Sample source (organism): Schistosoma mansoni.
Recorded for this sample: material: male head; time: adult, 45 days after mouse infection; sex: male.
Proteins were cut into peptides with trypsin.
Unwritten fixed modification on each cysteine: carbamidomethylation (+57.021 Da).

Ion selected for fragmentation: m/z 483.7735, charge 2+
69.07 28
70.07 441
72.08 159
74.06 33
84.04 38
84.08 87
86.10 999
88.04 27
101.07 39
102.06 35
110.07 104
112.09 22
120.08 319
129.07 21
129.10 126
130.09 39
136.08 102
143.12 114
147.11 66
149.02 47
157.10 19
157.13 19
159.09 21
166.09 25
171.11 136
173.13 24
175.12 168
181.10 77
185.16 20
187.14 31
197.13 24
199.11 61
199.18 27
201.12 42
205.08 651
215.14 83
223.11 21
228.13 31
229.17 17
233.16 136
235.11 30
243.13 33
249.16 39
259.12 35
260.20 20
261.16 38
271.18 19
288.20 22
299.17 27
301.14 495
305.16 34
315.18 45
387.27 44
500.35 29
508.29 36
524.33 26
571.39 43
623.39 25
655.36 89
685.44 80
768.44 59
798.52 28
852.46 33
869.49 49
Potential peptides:
- PTIFSVFR (80%)
Fragment ions: imm(L/I) (86.10), imm(P) (70.07), imm(F) (120.08), y1 (175.12), imm(V) (72.08), a2 (171.11), internal-IF-CO (233.16), y5 (655.36), internal-TI (215.14), b2-H2O (181.10), b2 (199.11), y6 (768.44), y7 (869.49), internal-IF (261.16), y4 (508.29), y2-NH3 (305.16), y7-NH3 (852.46), imm(T) (74.06), internal-TI-CO (187.14), internal-FS (235.11), internal-TI-H2O (197.13), imm(R-NH3) (112.09)